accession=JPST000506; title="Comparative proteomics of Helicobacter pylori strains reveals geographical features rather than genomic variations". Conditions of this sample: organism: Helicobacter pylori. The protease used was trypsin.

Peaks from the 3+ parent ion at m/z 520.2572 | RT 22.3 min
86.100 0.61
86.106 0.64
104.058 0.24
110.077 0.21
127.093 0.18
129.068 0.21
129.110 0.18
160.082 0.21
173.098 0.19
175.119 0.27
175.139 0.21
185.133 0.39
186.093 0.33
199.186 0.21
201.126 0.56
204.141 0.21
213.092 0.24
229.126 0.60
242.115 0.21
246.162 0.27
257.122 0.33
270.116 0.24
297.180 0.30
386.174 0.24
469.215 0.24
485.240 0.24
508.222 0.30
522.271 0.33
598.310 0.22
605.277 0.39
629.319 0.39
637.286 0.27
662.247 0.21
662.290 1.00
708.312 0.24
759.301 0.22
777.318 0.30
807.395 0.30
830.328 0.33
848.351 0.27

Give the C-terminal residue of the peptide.
Arginine, i.e. R.

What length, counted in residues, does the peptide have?
Its length is 15 residues.

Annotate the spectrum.
175.119 [y1], 508.222 [y4], 605.277 [y5], 662.290 [y6], 777.318 [y7], 848.351 [y8], 229.126 [b2], 485.240 [b5], 598.310 [b6], 759.301 [y7-H2O], 830.328 [y8-H2O], 201.126 [a2], 242.115 [int(GPS)], 257.122 [int(AGQ)]

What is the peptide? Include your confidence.
1. VEAGQIIADGPSMDR, 99%